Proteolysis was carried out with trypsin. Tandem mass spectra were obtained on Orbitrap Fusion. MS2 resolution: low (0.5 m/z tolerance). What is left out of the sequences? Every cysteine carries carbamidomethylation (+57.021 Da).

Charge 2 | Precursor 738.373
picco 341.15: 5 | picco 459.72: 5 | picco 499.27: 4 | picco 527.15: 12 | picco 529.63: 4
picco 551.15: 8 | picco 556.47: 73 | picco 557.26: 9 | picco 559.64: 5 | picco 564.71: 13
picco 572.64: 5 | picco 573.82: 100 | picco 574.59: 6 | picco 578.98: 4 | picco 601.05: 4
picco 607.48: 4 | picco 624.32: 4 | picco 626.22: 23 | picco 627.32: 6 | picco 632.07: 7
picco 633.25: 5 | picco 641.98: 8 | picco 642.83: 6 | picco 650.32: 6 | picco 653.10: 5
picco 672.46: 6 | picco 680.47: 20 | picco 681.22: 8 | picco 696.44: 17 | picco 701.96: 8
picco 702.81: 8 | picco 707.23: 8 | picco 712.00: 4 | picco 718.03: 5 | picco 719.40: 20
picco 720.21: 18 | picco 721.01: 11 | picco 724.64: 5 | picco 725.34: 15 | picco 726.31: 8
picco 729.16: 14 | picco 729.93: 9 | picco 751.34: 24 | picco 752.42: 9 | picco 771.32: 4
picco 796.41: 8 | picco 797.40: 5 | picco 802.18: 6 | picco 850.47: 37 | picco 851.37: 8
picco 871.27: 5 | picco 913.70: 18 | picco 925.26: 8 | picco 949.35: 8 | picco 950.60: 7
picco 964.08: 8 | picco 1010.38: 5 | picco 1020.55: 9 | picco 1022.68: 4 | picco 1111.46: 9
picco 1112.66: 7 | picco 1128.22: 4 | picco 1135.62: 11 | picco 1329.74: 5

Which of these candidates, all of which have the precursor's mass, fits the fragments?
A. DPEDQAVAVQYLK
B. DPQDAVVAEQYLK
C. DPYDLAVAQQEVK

B

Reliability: confident, 99%
Annotated peaks: [(850.47, "y7"), (751.34, "y6"), (626.22, "b6"), (680.47, "y5"), (725.34, "b7"), (729.16, "parent-H2O^2"), (527.15, "b5"), (1135.62, "y10"), (1020.55, "y9"), (752.42, "y6 13C"), (796.41, "b8"), (851.37, "y7 13C"), (726.31, "b7 13C"), (707.23, "b7-H2O"), (627.32, "b6 13C"), (797.40, "b8 13C"), (1329.74, "b12"), (341.15, "b3"), (499.27, "a5")]